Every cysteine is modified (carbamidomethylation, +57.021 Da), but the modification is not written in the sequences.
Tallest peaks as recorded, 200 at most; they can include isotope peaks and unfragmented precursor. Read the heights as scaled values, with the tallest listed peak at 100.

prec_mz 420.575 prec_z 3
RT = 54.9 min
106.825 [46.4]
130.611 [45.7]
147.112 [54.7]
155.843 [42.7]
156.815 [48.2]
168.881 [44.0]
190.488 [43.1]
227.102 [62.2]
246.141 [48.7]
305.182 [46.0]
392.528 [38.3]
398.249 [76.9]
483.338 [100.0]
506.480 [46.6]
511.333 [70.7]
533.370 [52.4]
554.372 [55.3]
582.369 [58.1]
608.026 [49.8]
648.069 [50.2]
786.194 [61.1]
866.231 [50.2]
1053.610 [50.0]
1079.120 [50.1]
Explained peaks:
y(1)+ +K	147.112
y(3)+ +TG	305.182
b(4)+	398.249
b(5)+ +L	511.333
b(6)+ +A	582.369
a(5)+	483.338
a(6)+	554.372
Possible peptides:
#1 RLGALAPEFTGK	90%
Theoretical neutral mass: 1258.7034 Da
Matched intensity: 36%
Backbone bonds with an ion: 5 of 11
Order not shown by the fragments: R1-A4, P7-F9, T10-G11

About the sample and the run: The sample was sourced from Sparus aurata. Protease for the digest: trypsin. The instrument was Q Exactive.